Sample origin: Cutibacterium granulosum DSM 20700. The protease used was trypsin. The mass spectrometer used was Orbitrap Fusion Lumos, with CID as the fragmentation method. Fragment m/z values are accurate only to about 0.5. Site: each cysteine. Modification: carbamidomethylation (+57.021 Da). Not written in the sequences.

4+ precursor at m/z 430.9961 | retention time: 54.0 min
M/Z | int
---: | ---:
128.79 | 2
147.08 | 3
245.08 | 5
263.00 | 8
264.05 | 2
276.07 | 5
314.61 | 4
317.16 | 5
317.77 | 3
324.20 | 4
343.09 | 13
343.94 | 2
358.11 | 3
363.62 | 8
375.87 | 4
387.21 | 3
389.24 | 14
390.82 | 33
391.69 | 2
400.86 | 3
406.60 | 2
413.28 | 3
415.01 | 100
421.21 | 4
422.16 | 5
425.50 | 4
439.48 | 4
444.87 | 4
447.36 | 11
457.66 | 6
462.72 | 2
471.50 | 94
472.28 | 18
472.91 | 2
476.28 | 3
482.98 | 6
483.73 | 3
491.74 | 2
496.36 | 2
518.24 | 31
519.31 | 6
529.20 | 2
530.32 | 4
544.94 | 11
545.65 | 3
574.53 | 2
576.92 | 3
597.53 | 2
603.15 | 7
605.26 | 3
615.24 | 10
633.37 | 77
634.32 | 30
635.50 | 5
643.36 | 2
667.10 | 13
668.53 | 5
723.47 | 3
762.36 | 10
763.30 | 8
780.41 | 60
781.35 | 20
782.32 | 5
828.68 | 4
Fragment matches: {"y(1)": 147.08, "y(2)": 276.07, "y(5)^2": 317.16, "b(9)^3": 363.62, "y(3)": 389.24, "y(6)^2": 390.82, "b(7)^2": 415.01, "y(7)^2": 447.36, "b(8)^2": 471.50, "y(4)": 518.24, "y(4)+i": 519.31, "b(9)^2": 544.94, "y(5)-H2O": 615.24, "y(5)": 633.37, "y(5)+i": 634.32, "b(11)^2": 667.10, "b(12)^2": 723.47, "y(6)-H2O": 762.36, "y(6)": 780.41, "y(6)+i": 781.35}
ID: RKPFSVILFDEIEK
Confidence: near certain
Not ruled out: -
Mods: none; Chemical formula: C81H129N19O22; Error: -0.4 ppm; Cleavages seen: 7 of 13; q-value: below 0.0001; Observed mass: 1719.955 Da; Residues whose order the peaks leave open: R1-I7